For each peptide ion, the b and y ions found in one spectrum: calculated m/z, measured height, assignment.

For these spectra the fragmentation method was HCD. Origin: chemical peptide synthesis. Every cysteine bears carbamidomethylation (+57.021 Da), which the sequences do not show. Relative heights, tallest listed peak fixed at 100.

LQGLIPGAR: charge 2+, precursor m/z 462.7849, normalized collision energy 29
175.119 4 y1,
200.619 2 y4(2+),
242.150 22 b2,
299.171 15 b3,
400.230 47 y4,
406.243 1 y8(2+),
412.255 5 b4,
513.314 17 y5,
626.398 6 y6,
683.420 100 y7,
811.478 4 y8

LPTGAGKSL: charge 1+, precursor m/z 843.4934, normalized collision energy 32
211.144 21 b2,
219.134 3 y2,
312.192 12 b3,
347.229 21 y3,
369.213 22 b4,
404.250 36 y4,
440.250 40 b5,
475.287 14 y5,
497.272 30 b6,
532.309 46 y6,
625.367 100 b7,
633.357 23 y7,
712.399 44 b8,
730.409 97 y8

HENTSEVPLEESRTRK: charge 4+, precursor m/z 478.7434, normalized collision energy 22
267.109 2 b2,
285.119 1 b5(2+),
349.641 3 b6(2+),
372.544 28 y9(3+),
399.175 3 b7(2+),
405.567 3 y10(3+),
482.199 3 b4,
509.786 2 y8(2+),
558.312 100 y9(2+),
569.231 2 b5,
607.846 7 y10(2+),
672.367 9 y11(2+),
698.274 29 b6,
797.342 7 b7

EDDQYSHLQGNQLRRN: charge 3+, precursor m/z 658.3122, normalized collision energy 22
133.061 25 y1,
245.077 13 b2,
360.104 5 b3,
429.239 8 y7(2+),
488.162 10 b4,
493.268 20 y8(2+),
549.810 31 y9(2+),
618.339 37 y10(2+),
651.226 10 b5,
661.855 100 y11(2+),
743.387 75 y12(2+),
807.416 15 y13(2+),
864.930 38 y14(2+),
875.317 5 b7,
922.443 6 y15(2+)

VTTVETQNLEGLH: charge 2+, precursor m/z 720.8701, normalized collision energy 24
156.077 17 y1,
201.123 36 b2,
269.161 4 y2,
302.171 15 b3,
326.182 25 y3,
401.239 17 b4,
455.225 19 y4,
456.233 3 y8(2+),
520.754 8 y9(2+),
530.282 15 b5,
568.309 13 y5,
570.288 9 y10(2+),
620.812 40 y11(2+),
631.330 4 b6,
671.336 16 y12(2+),
682.352 26 y6,
759.388 6 b7,
810.410 22 y7,
873.431 2 b8,
911.458 67 y8,
986.515 4 b9,
1040.501 100 y9,
1115.558 5 b10,
1139.569 32 y10,
1240.617 35 y11,
1285.663 2 b12,
1341.664 3 y12

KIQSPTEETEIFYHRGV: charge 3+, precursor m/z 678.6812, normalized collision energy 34
118.086 8 y1,
234.638 8 y4(2+),
242.186 8 b2,
316.169 11 y5(2+),
331.209 23 y3,
370.245 13 b3,
389.703 17 y6(2+),
446.245 10 y7(2+),
457.277 7 b4,
468.268 52 y4,
507.759 6 b9(2+),
510.767 1 y8(2+),
561.291 7 y9(2+),
631.331 73 y5,
655.377 10 b6,
690.333 3 y11(2+),
740.857 3 y12(2+),
778.399 100 y6,
789.383 13 y13(2+),
832.899 7 y14(2+),
891.484 32 y7,
896.929 3 y15(2+),
913.463 13 b8,
1014.510 17 b9,
1020.526 15 y8,
1121.574 13 y9,
1143.553 17 b10,
1250.616 4 y10,
1256.637 3 b11,
1379.659 1 y11

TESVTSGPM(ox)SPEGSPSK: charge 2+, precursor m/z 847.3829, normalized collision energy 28
147.113 5 y1,
231.098 49 b2,
234.145 3 y2,
318.130 45 b3,
331.198 67 y3,
417.198 16 b4,
418.230 9 y4,
475.251 19 y5,
516.737 12 y10(2+),
518.246 22 b5,
545.248 15 y11(2+),
588.764 17 y12(2+),
604.294 1 y6,
605.278 8 b6,
639.288 35 y13(2+),
662.299 8 b7,
688.822 10 y14(2+),
701.346 50 y7,
732.338 23 y15(2+),
788.378 29 y8,
906.387 5 b9,
935.414 3 y9,
993.419 7 b10,
1032.467 71 y10,
1089.488 100 y11,
1090.472 37 b11,
1176.520 98 y12,
1219.515 3 b12,
1277.568 95 y13,
1363.568 8 b14,
1376.636 8 y14,
1463.668 10 y15